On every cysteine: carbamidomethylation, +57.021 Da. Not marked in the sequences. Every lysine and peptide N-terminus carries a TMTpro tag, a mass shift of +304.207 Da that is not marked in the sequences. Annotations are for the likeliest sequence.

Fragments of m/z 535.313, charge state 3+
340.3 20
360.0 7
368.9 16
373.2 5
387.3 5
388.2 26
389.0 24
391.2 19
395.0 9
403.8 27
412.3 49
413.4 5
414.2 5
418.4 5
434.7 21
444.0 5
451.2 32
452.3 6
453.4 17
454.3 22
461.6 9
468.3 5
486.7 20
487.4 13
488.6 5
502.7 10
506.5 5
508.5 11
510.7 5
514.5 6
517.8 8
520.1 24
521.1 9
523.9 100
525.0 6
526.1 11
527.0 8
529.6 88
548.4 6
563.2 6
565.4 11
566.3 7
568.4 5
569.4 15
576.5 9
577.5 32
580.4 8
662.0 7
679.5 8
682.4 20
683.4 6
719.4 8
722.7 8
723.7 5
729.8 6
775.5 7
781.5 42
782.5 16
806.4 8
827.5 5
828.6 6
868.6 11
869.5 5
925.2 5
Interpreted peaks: y3++ = 340.3 | y4++ = 368.9 | b4++ = 391.2 | y5++ = 412.3 | b5++ = 434.7 | y1 = 451.2 | y1 M+1 = 452.3 | b6-H2O++ = 454.3 | b1 = 468.3 | precursor-H2O+++ = 529.6 | y2-NH3 = 548.4 | y2 = 565.4 | b8++ = 577.5 | y3 = 679.5 | b3 = 682.4 | b3 M+1 = 683.4 | y4-NH3 = 719.4 | b4 = 781.5 | b4 M+1 = 782.5 | y5-NH3 = 806.4 | b5 = 868.6 | b5 M+1 = 869.5
Best match: YTIVSGNNK
Match confidence: 0.99
Modifications: only the fixed ones | Formula: C59[13C]14H120N14[15N]4O21 | Intensity explained: 48% | From protein: Protocadherin-9 (PCDH9, Q9HC56) | Protein's organism: Homo sapiens | Measured neutral mass: 1602.917 Da

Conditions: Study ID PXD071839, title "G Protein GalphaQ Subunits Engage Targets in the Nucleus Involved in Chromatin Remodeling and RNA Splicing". Derived from Homo sapiens. Biotin labeling (500 µM, 1 h), streptavidin pulldown, on-bead trypsin digestion, TMT10plex labeling, high-pH reversed-phase fractionation into 8 fractions; nano-LC C18 on Orbitrap Fusion with multinotch SPS-MS3; Proteome Discoverer 2.4. Conditions of this sample: strain: HEK293A; material: cells; extract: streptavidin pulldown of biotinylated proteins; multiplexed conditions: Galphaq(Q209L)-TurboID, Galphaq(wild type)-TurboID, TurboID-CaaX control. The protein sample was treated with trypsin for digestion. Fragmentation by CID; spectra measured on Orbitrap Fusion. The fragment scans are low resolution (about ±0.5 m/z).